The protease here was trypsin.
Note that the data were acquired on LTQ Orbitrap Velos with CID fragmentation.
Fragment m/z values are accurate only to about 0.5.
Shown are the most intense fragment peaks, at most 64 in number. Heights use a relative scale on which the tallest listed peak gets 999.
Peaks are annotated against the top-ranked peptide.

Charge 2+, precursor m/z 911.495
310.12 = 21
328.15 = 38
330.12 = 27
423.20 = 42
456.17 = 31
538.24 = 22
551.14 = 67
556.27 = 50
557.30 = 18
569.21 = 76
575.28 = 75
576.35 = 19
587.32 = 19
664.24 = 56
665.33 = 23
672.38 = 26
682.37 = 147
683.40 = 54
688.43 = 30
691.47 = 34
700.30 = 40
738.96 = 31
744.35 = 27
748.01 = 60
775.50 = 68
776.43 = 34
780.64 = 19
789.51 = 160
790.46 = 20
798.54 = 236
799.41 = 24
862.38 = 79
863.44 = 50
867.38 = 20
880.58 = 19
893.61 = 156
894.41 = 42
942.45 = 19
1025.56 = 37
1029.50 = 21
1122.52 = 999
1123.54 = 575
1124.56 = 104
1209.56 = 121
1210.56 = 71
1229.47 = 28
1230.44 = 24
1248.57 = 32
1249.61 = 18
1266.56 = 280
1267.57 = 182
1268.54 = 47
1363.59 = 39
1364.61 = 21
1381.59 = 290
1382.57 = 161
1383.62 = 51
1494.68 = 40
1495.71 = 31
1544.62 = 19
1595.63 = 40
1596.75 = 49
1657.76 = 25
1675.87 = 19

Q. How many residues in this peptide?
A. Peptide length = 17 residues.

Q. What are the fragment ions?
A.
  575.28 y(5)+
  688.43 y(6)+
  775.50 y(7)+
  862.38 y(8)+
  1025.56 y(9)+
  1122.52 y(10)+
  1209.56 y(11)+
  1266.56 y(12)+
  1381.59 y(13)+
  691.47 y(13)++
  1494.68 y(14)+
  748.01 y(14)++
  1595.63 y(15)+
  798.54 y(15)++
  328.15 b(3)+
  556.27 b(5)+
  700.30 b(7)+
  1675.87 b(16)+
  1248.57 y(12)-H2O+
  1363.59 y(13)-H2O+
  789.51 y(15)-H2O++
  310.12 b(3)-H2O+
  423.20 b(4)-H2O+
  538.24 b(5)-H2O+
  942.45 b(9)-H2O+
  1029.50 b(10)-H2O+
  1229.47 b(12)-H2O+
  1544.62 b(15)-H2O+
  1657.76 b(16)-H2O+
  672.38 a(7)+
  682.37 b(7)-H2O+ or y(13)-H2O++
  576.35 y(5)+ isotope
  776.43 y(7)+ isotope
  863.44 y(8)+ isotope
  1123.54 y(10)+ isotope
  1210.56 y(11)+ isotope
  1230.44 b(12)-H2O+ isotope
  1267.57 y(12)+ isotope
  1382.57 y(13)+ isotope
  1495.71 y(14)+ isotope
  1596.75 y(15)+ isotope

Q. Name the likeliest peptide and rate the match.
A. LITIDGSPYSSLSEVLK, probability 99%

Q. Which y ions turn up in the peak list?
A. y5, y6, y7, y8, y9, y10, y11, y12, y13, y14 and y15.

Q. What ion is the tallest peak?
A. The peak at m/z 1122.52 is the ion y(10)+, which here means the last 10 residues (PYSSLSEVLK), charge 1+.

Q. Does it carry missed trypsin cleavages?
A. No site was missed.